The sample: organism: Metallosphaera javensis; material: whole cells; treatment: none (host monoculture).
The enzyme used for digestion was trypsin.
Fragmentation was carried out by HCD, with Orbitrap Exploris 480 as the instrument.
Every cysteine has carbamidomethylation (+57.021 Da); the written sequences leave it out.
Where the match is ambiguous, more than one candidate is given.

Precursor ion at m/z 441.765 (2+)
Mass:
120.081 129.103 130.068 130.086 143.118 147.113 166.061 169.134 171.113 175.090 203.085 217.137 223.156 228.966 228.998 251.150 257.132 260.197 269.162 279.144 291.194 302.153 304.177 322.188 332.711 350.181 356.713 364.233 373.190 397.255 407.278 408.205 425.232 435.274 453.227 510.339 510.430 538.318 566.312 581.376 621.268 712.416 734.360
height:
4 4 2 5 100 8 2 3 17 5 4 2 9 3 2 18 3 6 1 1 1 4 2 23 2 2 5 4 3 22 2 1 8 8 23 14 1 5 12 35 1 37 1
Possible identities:
#1 GLMAIHIK - fair
#2 GIMALHIK - speculative
I/L variants: identical fragment masses.
Precursor neutral mass: 881.515 Da
Fragment ions (best match):
129.103: y1-H2O
130.086: y1-NH3
143.118: a2
147.113: y1
171.113: b2
175.090: int. MA-CO
203.085: int. MA
223.156: int. IH-CO
251.150: int. IH
260.197: y2
291.194: y5++
302.153: b3
322.188: int. AIH
356.713: y6++
364.233: int. IHI
373.190: b4
397.255: y3
435.274: int. AIHI
453.227: int. MAIH
510.339: y4
581.376: y5
712.416: y6